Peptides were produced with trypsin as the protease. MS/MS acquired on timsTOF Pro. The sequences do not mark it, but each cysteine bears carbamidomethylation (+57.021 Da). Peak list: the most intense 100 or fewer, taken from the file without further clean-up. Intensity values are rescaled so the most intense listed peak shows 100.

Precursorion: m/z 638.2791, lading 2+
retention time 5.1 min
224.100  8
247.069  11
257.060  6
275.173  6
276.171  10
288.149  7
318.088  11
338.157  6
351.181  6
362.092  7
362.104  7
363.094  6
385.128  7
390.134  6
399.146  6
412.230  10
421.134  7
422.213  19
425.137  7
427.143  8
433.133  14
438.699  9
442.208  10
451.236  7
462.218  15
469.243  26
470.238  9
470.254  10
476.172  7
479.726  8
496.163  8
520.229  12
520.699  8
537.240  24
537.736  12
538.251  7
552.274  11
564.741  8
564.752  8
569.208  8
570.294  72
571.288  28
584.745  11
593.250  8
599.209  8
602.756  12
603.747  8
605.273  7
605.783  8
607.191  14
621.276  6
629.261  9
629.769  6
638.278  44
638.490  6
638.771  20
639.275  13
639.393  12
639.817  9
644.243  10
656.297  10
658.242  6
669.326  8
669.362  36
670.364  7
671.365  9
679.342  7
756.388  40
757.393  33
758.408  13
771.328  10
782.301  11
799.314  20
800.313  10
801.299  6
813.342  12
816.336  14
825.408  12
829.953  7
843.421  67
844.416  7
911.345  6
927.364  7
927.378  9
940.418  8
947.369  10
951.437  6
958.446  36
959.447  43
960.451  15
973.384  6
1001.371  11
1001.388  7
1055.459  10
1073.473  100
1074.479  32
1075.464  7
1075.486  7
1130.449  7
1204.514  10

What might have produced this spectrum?
AMDDSSVTGHQK
Confidence: almost certain, 99%

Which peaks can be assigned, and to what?
275.173 -> y2; 318.088 -> internal-DDS; 412.230 -> y3; 422.213 -> y8++; 433.133 -> b4; 451.236 -> y4-H2O; 469.243 -> y4; 479.726 -> y9++; 537.240 -> y10++; 552.274 -> y5-H2O; 570.294 -> y5; 602.756 -> y11++; 607.191 -> b6; 629.261 -> p-H2O++; 638.278 -> p++; 669.362 -> y6; 670.364 -> y6 isotope; 756.388 -> y7; 757.393 -> y7 isotope; 825.408 -> y8-H2O; 843.421 -> y8; 958.446 -> y9; 959.447 -> y9 isotope; 960.451 -> y9 2nd isotope; 1001.388 -> b10; 1055.459 -> y10-H2O; 1073.473 -> y10; 1074.479 -> y10 isotope; 1075.486 -> y10 2nd isotope; 1204.514 -> y11

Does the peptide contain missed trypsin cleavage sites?
None.

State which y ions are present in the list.
y2, y3, y4, y5, y6, y7, y8, y9, y10 and y11.

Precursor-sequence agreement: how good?
The calculated m/z comes out at 638.2853, for an error of -9.8 ppm.

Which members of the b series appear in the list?
b4, b6 and b10.